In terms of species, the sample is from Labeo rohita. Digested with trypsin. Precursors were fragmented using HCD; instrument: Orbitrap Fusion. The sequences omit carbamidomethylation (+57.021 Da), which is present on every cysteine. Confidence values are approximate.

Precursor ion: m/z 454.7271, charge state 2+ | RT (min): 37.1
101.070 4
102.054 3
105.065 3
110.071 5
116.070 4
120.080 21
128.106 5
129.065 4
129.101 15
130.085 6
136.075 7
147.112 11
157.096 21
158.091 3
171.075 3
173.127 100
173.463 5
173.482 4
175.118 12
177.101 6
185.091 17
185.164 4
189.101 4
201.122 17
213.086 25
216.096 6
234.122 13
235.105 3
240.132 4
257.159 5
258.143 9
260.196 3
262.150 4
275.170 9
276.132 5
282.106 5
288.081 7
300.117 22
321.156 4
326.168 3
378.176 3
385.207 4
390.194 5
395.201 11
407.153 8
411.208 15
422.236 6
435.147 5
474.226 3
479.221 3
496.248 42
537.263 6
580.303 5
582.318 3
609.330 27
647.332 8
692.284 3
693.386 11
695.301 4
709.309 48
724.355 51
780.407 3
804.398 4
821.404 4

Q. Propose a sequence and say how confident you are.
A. SPDITGYR
Assignment confidence: 99%

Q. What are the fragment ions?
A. 724.355 = y6, 496.248 = y4, 609.330 = y5, 300.117 = b3, 157.096 = a2, 185.091 = b2, 411.208 = y7²⁺, 175.118 = y1, 395.201 = y3, 136.075 = immonium Y, 282.106 = b3-H2O, 821.404 = y7, 321.156 = y2-NH3, 479.221 = y4-NH3, 378.176 = y3-NH3, 158.091 = y1-NH3, 326.168 = PDI internal
Likely co-fragmented peptide: SIGDDFQK [z=2] - 147.112 = y1, 201.122 = b2, 258.143 = b3, 275.170 = y2, 422.236 = y3, 537.263 = y4, 709.309 = y6